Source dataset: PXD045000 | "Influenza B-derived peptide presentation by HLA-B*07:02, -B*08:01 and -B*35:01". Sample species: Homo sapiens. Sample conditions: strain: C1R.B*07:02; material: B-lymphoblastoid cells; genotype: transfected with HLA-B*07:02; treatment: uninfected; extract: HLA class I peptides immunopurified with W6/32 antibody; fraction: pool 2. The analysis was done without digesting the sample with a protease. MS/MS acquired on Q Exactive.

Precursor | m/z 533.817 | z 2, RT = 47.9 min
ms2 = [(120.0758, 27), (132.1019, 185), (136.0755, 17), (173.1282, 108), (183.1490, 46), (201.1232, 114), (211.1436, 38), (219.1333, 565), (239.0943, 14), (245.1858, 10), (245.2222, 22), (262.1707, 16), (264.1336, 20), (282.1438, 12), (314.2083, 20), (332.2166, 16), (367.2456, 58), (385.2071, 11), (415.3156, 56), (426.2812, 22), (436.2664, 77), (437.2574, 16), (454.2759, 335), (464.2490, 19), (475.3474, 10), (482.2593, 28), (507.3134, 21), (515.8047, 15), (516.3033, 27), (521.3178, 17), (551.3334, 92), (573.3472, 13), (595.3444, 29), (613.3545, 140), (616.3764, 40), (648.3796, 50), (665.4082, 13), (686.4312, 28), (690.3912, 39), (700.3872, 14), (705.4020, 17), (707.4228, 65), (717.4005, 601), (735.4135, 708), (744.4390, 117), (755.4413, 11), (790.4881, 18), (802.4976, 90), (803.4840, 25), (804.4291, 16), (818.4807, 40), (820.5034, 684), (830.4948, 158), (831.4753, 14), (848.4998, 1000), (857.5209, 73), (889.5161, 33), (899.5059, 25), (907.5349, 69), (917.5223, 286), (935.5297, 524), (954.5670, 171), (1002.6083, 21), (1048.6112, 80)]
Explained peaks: 132.1019 is y_1 +L, 219.1333 is y_2 +S, 332.2166 is y_3 +L, 516.3033 is y_5 +PS, 613.3545 is y_6 +P, 700.3872 is y_7 +S, 367.2456 is b_3 +RPL, 454.2759 is b_4 +S, 551.3334 is b_5 +P, 648.3796 is b_6 +P, 735.4135 is b_7 +S, 848.4998 is b_8 +L, 935.5297 is b_9 +S, 201.1232 is y_2-H2O, 314.2083 is y_3-H2O, 595.3444 is y_6-H2O, 436.2664 is b_4-H2O, 717.4005 is b_7-H2O, 830.4948 is b_8-H2O, 831.4753 is b_8-NH3, 917.5223 is b_9-H2O, 426.2812 is a_4, 707.4228 is a_7, 820.5034 is a_8, 907.5349 is a_9, 183.1490 is internal-PL-CO, 211.1436 is internal-PL, 264.1336 is internal-SPP-H2O, 282.1438 is internal-SPP, 385.2071 is internal-PSLS, 482.2593 is internal-PPSLS
Top candidate: RPLSPPSLSL
Confidence in the match: 99%
Could also be: n/a
PTMs: none
Elemental formula: C48H83N13O14
Theoretical neutral mass: 1065.6182 Da
Matched intensity: 83%
Bond coverage: 7 of 9
From protein: Protoheme IX farnesyltransferase, mitochondrial (COX10, Q12887)